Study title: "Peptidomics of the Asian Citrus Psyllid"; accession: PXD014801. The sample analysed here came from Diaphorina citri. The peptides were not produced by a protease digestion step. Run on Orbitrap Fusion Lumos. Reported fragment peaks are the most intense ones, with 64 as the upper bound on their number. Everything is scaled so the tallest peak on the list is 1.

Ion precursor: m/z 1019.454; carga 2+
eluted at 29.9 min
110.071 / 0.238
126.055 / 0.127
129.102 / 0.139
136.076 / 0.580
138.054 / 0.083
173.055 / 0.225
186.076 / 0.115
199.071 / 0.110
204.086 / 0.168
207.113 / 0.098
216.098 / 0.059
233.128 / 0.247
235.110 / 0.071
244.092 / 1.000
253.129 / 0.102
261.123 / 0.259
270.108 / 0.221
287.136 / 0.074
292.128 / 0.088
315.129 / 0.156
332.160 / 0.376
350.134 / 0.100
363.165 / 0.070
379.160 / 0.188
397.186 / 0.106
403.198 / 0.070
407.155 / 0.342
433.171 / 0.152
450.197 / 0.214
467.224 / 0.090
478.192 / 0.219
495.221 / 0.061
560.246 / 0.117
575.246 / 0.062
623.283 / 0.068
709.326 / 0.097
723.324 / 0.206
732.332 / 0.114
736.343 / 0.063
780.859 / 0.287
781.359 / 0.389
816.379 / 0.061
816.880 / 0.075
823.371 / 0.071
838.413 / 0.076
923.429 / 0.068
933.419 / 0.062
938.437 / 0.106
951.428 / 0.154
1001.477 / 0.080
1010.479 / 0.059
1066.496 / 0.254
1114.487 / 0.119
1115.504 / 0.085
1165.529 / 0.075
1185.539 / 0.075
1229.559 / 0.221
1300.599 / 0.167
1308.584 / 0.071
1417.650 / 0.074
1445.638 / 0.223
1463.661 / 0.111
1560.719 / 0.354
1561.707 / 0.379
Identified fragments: 244.092 -> b3, 136.076 -> Imm-Y, 781.359 -> y14(2+) M+1, 332.160 -> int(YAP), 1560.719 -> y14, 407.155 -> b4, 780.859 -> y14(2+), 261.123 -> int(PY), 1066.496 -> y10, 233.128 -> int(PY-CO), 110.071 -> Imm-H, 173.055 -> b2, 1445.638 -> y13-H2O, 1229.559 -> y11, 478.192 -> b5, 450.197 -> a5, 723.324 -> y13-H2O(2+), 379.160 -> a4, 1300.599 -> y12, 560.246 -> y5, 732.332 -> y13(2+), 1463.661 -> y13, 397.186 -> y4, 938.437 -> y8, 253.129 -> y2, 292.128 -> int(GAY), 816.880 -> y15(2+) M+1, 403.198 -> int(AYAP), 363.165 -> int(GAYA), 623.283 -> int(PYAYGA), 575.246 -> b6, 816.379 -> y15(2+), 495.221 -> int(YAPY), 216.098 -> a3
Sequences that fit:
1. DGAYAPYAYGASKYYGSHP: 99%
Modifications: none; Bonds covered: 12 of 18; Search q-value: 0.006; Taxon: Diaphorina citri; Order not fixed by the main ion series: D1-G2, G10-A11, S12-Y14, G16-S17, H18-P19